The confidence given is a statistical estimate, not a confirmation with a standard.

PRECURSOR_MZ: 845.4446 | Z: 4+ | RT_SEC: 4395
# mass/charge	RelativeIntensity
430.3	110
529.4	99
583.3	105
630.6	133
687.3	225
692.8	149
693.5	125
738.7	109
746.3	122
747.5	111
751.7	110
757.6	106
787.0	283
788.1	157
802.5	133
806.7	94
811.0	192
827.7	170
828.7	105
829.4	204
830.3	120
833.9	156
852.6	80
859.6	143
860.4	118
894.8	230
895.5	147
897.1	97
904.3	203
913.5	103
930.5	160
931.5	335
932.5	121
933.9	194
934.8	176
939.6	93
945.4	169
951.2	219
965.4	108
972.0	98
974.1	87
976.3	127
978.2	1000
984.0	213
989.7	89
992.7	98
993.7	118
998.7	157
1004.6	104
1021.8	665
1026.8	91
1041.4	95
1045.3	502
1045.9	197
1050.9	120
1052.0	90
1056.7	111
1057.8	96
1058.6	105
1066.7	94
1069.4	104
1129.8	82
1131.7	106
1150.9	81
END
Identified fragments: 430.3 y4, 687.3 y7 +GTV, 802.5 y8 +D, 931.5 y9 +E, 904.3 y17^2, 939.6 y18^2 +A, 787.0 b17^2, 852.6 b18^2 +M, 933.9 b19^2 +Y, 1131.7 b23^2, 529.4 y5 or b6, 630.6 y6 or b14^2, 932.5 y9 isotope
Possible peptides:
* IVATGSGSPVAYGVLEAMYKPGISVEDGTVLAAR: 90%
PTMs: none; Chemical formula: C150H244N38O48S; Precursor mass error: -1.4 ppm; Backbone bonds with an ion: 9 of 33; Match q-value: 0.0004

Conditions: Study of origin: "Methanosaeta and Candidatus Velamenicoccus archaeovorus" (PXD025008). Sample conditions: run type: fraction series; organism: Methanosaeta and Candidatus Velamenicoccus archaeovorus (enrichment culture); material: cells; medium: methanogenic medium with limonene as carbon source; fraction: gel slice 10. Proteolysis was carried out with trypsin. Setup: LTQ Orbitrap Velos, CID. Expect fragment mass errors of up to 0.5 m/z.